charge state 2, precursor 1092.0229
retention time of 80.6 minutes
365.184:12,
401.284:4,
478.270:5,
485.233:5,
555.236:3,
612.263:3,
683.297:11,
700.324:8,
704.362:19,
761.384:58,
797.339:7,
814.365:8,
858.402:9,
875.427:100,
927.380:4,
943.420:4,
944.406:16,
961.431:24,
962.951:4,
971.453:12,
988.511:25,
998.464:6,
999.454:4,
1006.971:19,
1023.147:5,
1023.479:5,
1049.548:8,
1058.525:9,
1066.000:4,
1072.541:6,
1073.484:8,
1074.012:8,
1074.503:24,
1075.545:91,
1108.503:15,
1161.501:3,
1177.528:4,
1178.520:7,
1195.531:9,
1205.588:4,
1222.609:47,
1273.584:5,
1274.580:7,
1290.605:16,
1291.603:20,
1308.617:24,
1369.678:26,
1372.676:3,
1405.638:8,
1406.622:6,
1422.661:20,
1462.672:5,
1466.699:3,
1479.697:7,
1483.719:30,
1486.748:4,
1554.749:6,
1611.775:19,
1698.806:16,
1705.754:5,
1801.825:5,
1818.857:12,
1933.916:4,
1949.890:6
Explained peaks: [(365.184, "y3"), (478.270, "y4"), (485.233, "b5"), (555.236, "b6-NH3"), (612.263, "b7-NH3"), (683.297, "b8-NH3"), (700.324, "b8"), (704.362, "y6"), (761.384, "y7"), (797.339, "b9-NH3"), (814.365, "b9"), (858.402, "y8-NH3"), (875.427, "y8"), (943.420, "b10-H2O"), (944.406, "b10-NH3"), (961.431, "b10"), (971.453, "y18²⁺"), (988.511, "y9"), (998.464, "y19-NH3²⁺"), (1006.971, "y19²⁺"), (1058.525, "y10-NH3"), (1075.545, "y10"), (1108.503, "b11"), (1177.528, "b12-H2O"), (1195.531, "b12"), (1205.588, "y11-NH3"), (1222.609, "y11"), (1290.605, "b13-H2O"), (1291.603, "b13-H2O 13C"), (1308.617, "b13"), (1369.678, "y12"), (1405.638, "b14-NH3"), (1422.661, "b14"), (1466.699, "y13-NH3"), (1483.719, "y13"), (1554.749, "y14"), (1611.775, "y15"), (1698.806, "y16"), (1801.825, "b18-NH3"), (1818.857, "b18"), (1949.890, "b19")]
Peptide matches:
  AVANESGANFFSINGPEIMSK	secure, 99%
Modifications: none
Error: -2.4 ppm
Bond coverage: 16 of 20
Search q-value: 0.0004
Precursor neutral mass: 2182.031 Da
Order taken from the database: A1-V2, N4-E5, P16-E17, S20-K21

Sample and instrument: The protein sample was treated with trypsin for digestion. Note that the data were acquired on LTQ Orbitrap Velos with CID fragmentation.